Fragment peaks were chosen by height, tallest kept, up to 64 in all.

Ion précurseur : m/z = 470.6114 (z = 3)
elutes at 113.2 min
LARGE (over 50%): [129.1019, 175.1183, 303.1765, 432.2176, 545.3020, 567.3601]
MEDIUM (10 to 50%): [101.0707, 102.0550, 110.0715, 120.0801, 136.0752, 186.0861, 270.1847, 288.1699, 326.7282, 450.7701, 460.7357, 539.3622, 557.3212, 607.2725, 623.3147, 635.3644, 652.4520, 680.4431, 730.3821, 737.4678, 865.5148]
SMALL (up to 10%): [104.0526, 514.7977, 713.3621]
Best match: LSRPLIGQLEAGR
Est. probability: 0.99
Mods: none
Elemental formula: C61H108N20O18
Precursor mass error: -1.9 ppm
Explained intensity: 65%
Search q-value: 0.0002
Protein match: Hydratase/decarboxylase (PP_2652, Q88JJ7)
Position in protein: 73-85
Precursor neutral mass: 1408.812 Da
Peak annotations: 175.1183 y1 | 303.1765 y3 | 432.2176 y4 | 545.3020 y5 | 730.3821 y7 | 567.3601 b5 | 680.4431 b6 | 737.4678 b7 | 865.5148 b8 | 713.3621 y7-17 | 539.3622 a5 | 652.4520 a6 | 186.0861 internal-GQ | 101.0707 imm(Q) | 102.0550 imm(E)

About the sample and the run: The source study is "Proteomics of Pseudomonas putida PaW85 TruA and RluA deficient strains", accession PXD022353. The sample under study is from Pseudomonas putida KT2440. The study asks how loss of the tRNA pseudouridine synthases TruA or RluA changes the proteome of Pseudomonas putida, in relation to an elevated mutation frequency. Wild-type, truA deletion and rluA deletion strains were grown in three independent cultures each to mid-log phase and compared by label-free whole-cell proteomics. Conditions of this sample: strain: PaW85 (KT2440 isogenic); material: whole cells; genotype: wild type; medium: M9 glucose + casamino acids; time: mid-log phase. The protease here was trypsin. Tandem mass spectra were obtained on LTQ Orbitrap XL.